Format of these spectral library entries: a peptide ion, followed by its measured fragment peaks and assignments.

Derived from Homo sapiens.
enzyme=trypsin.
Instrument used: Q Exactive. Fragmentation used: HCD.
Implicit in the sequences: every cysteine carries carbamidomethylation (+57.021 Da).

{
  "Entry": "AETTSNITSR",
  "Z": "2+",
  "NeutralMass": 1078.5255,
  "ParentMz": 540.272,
  "Mz": [84.05, 84.08, 86.10, 102.06, 110.06, 110.07, 129.07, 129.10, 130.06, 130.09, 143.12, 155.08, 157.10, 158.09, 159.08, 173.09, 175.11, 175.12, 178.05, 185.09, 201.09, 202.08, 203.10, 262.15, 363.20, 422.23, 452.00, 476.29, 590.33, 677.36, 778.41, 879.46, 931.75],
  "i": [18, 4, 5, 45, 4, 9, 4, 21, 4, 8, 7, 34, 5, 4, 5, 100, 7, 26, 7, 19, 84, 7, 17, 17, 34, 9, 15, 17, 22, 63, 49, 61, 6],
  "ion": ["immonium E-H2O", "", "immonium L/I", "immonium E", "", "", "", "", "", "", "", "", "", "y1-NH3", "", "a2", "int(TT-CO)", "y1", "", "int(TT-H2O)", "b2", "int(SN)", "int(TT)", "y2", "y3", "", "", "y4", "y5", "y6", "y7", "y8", ""]
}
Estimated confidence: 99%